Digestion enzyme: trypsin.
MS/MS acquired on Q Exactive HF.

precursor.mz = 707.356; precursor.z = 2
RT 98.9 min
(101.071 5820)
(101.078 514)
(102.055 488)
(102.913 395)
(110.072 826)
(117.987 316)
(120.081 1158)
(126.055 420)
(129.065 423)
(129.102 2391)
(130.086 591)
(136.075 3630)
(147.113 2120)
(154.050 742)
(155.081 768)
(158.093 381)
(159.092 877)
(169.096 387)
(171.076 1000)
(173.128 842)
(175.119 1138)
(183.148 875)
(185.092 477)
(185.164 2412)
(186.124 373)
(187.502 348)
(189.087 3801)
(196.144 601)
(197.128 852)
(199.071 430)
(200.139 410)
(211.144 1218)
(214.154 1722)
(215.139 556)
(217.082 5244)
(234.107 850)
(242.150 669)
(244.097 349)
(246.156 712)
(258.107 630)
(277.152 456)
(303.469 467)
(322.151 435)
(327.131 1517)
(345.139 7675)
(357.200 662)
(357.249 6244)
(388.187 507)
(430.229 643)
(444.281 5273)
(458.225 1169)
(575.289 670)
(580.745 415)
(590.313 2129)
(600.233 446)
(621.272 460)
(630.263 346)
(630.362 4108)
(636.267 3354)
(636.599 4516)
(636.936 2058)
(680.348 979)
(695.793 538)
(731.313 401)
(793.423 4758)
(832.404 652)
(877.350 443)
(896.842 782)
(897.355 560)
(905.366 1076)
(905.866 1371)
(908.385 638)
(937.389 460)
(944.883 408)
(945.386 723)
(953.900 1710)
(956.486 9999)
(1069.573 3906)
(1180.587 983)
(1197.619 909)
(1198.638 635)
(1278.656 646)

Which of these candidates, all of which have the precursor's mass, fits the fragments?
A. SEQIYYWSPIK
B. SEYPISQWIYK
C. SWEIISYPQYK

The answer is A, SEQIYYWSPIK.

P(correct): 99%
Matched peaks:
y1: 147.11
y3: 357.25
y4: 444.28
y5: 630.36
y6: 793.42
y7: 956.49
y8: 1069.57
y9: 1197.62
b2: 217.08
b3: 345.14
b4: 458.23
y1-H2O: 129.10
y1-NH3: 130.09
y9-H2O 2+: 590.31
b2-H2O: 199.07
b3-H2O: 327.13
a2: 189.09
a4: 430.23
internal-PI-CO: 183.15
internal-SP: 185.09
internal-PI: 211.14
internal-QI-CO: 214.15
internal-QI: 242.15
internal-EQ: 258.11
internal-IY: 277.15
immonium Q: 101.07
immonium E: 102.06
immonium Y: 136.08
immonium W: 159.09